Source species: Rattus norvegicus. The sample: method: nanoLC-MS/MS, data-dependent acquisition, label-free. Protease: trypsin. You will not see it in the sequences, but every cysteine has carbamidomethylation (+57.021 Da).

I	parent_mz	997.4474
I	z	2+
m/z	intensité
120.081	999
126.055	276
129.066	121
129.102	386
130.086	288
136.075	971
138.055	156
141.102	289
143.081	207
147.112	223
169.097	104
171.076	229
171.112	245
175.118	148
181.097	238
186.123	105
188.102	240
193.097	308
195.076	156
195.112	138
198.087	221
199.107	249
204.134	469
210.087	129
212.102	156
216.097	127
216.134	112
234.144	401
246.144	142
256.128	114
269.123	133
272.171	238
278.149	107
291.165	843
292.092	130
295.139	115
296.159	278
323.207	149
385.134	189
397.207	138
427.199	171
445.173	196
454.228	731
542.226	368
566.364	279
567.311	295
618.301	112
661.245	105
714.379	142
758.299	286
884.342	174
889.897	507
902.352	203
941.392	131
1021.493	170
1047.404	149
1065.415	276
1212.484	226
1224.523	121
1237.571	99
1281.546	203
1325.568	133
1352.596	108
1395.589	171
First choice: unassigned
Neutral mass: 1992.880 Da